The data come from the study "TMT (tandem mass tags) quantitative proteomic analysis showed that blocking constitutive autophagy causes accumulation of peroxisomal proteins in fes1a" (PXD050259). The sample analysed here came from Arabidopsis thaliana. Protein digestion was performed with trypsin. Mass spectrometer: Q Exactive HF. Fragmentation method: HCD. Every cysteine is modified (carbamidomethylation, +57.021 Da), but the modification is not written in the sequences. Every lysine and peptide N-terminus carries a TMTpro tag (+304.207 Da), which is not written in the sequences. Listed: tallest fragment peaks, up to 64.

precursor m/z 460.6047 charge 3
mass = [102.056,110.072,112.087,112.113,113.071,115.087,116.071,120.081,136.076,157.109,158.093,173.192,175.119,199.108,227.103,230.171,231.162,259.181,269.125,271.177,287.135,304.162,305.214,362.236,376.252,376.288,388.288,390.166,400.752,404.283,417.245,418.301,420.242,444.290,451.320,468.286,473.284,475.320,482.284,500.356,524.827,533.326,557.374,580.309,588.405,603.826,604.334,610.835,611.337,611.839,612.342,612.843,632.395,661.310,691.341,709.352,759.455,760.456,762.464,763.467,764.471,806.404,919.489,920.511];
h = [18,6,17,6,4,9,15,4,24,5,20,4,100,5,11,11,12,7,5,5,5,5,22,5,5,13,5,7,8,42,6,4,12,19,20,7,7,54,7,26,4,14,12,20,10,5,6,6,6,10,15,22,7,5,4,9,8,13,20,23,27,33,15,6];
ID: RLPEYLER
Reliability: 99%
Mods: only the fixed ones; Calculated mass: 1378.7893 Da; Precursor mass error: +2.1 ppm; Backbone bonds with an ion: 7 of 7; Precursor neutral mass: 1378.792 Da
Matched peaks: 175.119 [y1+]; 806.404 [y6+]; 136.076 [imm(Y)]; 305.214 [whole tag]; 158.093 [y1-NH3+]; 580.309 [y4+]; 102.056 [imm(E)]; 112.087 [imm(R-NH3)]; 919.489 [y7+]; 557.374 [b2-NH3+]; 231.162 [b1++]; 709.352 [y5+]; 400.752 [b4++]; 482.284 [b5++]; 390.166 [internal-PEY]; 417.245 [y3+]; 304.162 [y2+]; 157.109 [y1-H2O+]; 287.135 [y2-NH3+]; 691.341 [y5-H2O+]